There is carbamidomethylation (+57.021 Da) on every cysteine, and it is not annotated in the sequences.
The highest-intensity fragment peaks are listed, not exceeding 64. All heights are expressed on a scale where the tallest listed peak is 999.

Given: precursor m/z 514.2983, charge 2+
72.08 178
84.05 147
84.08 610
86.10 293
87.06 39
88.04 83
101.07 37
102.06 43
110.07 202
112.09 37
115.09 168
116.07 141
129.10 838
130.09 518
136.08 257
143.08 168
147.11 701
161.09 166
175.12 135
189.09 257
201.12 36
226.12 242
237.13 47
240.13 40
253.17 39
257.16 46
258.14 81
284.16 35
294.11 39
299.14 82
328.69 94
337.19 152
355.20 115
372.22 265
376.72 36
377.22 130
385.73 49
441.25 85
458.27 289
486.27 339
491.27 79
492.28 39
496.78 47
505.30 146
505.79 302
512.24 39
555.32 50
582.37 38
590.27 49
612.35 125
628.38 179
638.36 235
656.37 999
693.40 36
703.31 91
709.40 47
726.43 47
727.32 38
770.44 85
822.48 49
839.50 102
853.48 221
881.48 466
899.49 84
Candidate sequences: {"STLRPTPQK": 0.99}
Mods: none | Bond coverage: 7 of 8 | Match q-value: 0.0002 | Measured neutral mass: 1026.582 Da | Termini: one end was not made by the enzyme
Fragment matches:
147.11  y1
372.22  y3
726.43  y6
839.50  y7
189.09  b2
458.27  b4
555.32  b5
656.37  b6
328.69  b6²⁺
377.22  b7²⁺
881.48  b8
441.25  b8²⁺
129.10  y1-H2O
130.09  y1-NH3
257.16  y2-H2O
258.14  y2-NH3
355.20  y3-NH3
709.40  y6-NH3
822.48  y7-NH3
284.16  b3-H2O
638.36  b6-H2O
161.09  a2
628.38  a6
853.48  a8
505.30  parent-H2O²⁺
505.79  parent-NH3²⁺
226.12  int(PQ)
84.05  imm Q-NH3
84.08  imm K-NH3
86.10  imm L/I
101.07  imm Q
112.09  imm R-NH3

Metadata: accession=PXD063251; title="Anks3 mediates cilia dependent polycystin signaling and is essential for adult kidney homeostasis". The sample was taken from Mus musculus. Anti-Anks3 immunoprecipitation with Protein G magnetic beads; SDS-PAGE, 75 kDa band excised, in-gel reduction, alkylation and trypsin digestion; nanoACQUITY C18 nanoLC, Orbitrap HCD MS/MS, label-free quantitation, triplicate injections. The sample: strain: Pkd1 flox/flox; Pax8rtTA; TetOCre; material: primary kidney cell culture; extract: anti-Anks3 immunoprecipitate, 75 kDa gel band. The enzyme used for digestion was trypsin. Acquisition was done on Q Exactive Plus.